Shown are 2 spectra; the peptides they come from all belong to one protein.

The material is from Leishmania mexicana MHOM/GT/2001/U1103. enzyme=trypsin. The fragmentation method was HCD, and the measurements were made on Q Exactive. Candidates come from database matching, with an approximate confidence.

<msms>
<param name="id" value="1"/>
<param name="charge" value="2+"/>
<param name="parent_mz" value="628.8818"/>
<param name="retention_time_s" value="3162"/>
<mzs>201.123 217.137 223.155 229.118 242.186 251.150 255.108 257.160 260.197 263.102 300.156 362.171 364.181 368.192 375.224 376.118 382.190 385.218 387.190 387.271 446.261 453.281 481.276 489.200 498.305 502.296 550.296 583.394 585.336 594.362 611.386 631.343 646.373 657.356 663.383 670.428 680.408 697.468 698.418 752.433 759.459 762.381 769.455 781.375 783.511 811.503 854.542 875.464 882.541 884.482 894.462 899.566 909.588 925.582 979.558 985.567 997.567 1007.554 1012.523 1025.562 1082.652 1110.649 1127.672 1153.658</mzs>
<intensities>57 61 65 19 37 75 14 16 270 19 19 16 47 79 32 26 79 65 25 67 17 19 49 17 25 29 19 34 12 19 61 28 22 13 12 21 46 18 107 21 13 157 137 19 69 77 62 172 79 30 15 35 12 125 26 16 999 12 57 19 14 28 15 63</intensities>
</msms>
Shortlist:
- IDRLISLADIK (prob. 0.99)
Fragment ions: a2+ = 201.123 | b2+ = 229.118 | y2-H2O+ = 242.186 | y2+ = 260.197 | internal-LAD = 300.156 | b3-NH3+ = 368.192 | y3+ = 375.224 | b3+ = 385.218 | internal-SLAD = 387.190 | y4+ = 446.261 | b4-NH3+ = 481.276 | b4+ = 498.305 | a5+ = 583.394 | b5-NH3+ = 594.362 | b5+ = 611.386 | y6+ = 646.373 | a6+ = 670.428 | b6-H2O+ = 680.408 | b6+ = 698.418 | y7+ = 759.459 | a7+ = 783.511 | b7+ = 811.503 | a8+ = 854.542 | b8+ = 882.541 | b9-H2O+ = 979.558 | b9+ = 997.567 | a10+ = 1082.652 | b10+ = 1110.649

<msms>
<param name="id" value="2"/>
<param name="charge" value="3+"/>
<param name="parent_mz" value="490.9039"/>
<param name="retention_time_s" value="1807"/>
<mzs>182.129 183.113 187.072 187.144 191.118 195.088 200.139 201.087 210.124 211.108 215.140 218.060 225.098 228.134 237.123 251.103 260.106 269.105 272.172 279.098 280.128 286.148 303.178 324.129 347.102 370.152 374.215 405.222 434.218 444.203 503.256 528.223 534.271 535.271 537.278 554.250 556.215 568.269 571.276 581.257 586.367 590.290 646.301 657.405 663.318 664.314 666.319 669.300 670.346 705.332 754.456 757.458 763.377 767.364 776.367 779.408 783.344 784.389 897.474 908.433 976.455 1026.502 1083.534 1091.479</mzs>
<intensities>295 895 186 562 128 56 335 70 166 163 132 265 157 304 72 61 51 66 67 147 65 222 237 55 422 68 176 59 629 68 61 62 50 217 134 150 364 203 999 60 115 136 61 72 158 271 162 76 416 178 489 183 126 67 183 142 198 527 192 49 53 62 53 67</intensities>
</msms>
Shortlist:
- QVC(cam)GELNVHMQR (prob. 0.99)
Fragment ions: internal-GE = 187.072 | a2+ = 200.139 | b2-H2O+ = 210.124 | b2-NH3+ = 211.108 | internal-C(cam)G = 218.060 | b2+ = 228.134 | internal-VC(cam) = 260.106 | internal-HM = 269.105 | y2-NH3+ = 286.148 | y2+ = 303.178 | internal-C(cam)GE = 347.102 | b3-H2O+ = 370.152 | y3+ = 434.218 | y4-NH3+ = 554.250 | b5-H2O+ = 556.215 | y4+ = 571.276 | b6-H2O+ = 669.300 | y5+ = 670.346 | y6-NH3+ = 767.364 | b7-H2O+ = 783.344 | y6+ = 784.389 | y7+ = 897.474 | y9+ = 1083.534

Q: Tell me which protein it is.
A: EF-hand domain-containing protein (LMXM_24_1560, E9AX01).

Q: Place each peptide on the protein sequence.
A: QVCGELNVHMQR (25-36), IDRLISLADIK (552-562).

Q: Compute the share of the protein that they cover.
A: The coverage comes to 23 of 600 residues, or 4%.